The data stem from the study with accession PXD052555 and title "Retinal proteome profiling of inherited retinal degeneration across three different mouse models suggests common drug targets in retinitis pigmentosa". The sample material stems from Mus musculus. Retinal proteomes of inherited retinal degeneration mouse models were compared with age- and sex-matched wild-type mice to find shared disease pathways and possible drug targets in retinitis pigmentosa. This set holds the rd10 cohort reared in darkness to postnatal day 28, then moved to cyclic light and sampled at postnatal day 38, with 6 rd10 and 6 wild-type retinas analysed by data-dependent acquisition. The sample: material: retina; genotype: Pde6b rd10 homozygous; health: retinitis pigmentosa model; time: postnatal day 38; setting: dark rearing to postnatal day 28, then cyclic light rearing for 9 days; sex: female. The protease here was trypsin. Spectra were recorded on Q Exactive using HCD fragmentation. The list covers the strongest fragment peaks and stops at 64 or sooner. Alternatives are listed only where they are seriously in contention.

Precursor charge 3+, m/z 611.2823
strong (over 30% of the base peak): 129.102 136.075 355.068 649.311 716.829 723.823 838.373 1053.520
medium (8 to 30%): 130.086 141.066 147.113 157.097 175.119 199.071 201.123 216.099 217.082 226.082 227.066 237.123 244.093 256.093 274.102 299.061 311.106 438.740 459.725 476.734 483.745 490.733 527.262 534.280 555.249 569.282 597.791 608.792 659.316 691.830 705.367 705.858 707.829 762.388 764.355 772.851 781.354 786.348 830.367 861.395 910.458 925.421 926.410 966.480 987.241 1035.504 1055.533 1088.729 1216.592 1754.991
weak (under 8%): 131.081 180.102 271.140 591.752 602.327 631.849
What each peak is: 147.113 y1 | 534.280 y4 | 649.311 y5 | 762.388 y6 | 966.480 y8 | 483.745 y8²⁺ | 1053.520 y9 | 527.262 y9²⁺ | 1216.592 y10 | 608.792 y10²⁺ | 659.316 y11²⁺ | 716.829 y12²⁺ | 781.354 y13²⁺ | 838.373 y14²⁺ | 157.097 b2 | 271.140 b3 | 130.086 y1-NH3 | 1035.504 y9-H2O | 707.829 y12-H2O²⁺ | 129.102 a2 | 199.071 int DT-H2O | 216.099 int NE-CO | 217.082 int DT | 226.082 int NE-H2O | 244.093 int NE | 136.075 imm Y
Possible sequences:
* GVNEDTYSGFLDC[+57.0215]ARK, 0.99
Modifications: carbamidomethylation on C13; Precursor mass error: +2.4 ppm; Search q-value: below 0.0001; Protein: Mitochondrial glutamate carrier 1 (Slc25a22, Q9D6M3); Observed mass: 1830.825 Da; Order not fixed by the main ion series: G1-V2, G9-F10, C13-R15